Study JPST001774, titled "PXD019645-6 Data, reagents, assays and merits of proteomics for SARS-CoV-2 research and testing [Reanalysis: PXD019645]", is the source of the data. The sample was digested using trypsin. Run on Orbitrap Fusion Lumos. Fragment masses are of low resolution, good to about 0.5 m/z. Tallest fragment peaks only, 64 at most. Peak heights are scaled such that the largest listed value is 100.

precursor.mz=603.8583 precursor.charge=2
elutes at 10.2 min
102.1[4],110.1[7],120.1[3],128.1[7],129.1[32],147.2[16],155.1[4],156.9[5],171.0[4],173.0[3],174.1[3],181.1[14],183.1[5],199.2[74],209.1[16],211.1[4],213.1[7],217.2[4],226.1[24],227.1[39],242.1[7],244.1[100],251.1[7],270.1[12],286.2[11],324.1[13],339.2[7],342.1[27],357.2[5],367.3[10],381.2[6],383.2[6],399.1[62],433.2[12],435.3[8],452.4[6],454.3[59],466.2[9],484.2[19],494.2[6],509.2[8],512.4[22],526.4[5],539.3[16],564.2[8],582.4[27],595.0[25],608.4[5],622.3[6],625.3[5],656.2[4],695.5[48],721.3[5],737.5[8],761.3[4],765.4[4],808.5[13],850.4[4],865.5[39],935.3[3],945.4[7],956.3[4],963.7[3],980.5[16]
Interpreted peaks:
y1	147.2
y3	357.2
y4	454.3
y8^2+	433.2
b6	656.2
b8	850.4
y1-H2O	129.1
y3-H2O	339.2
b5-NH3	526.4
b2-H2O or y2-H2O	226.1
b2-NH3 or y2-NH3	227.1
y2 or b2	244.1
precursor-H2O^2+	595.0
Top candidate: QDVSIIPPLPK
Posterior probability: 0.65
Neutral mass: 1205.702 Da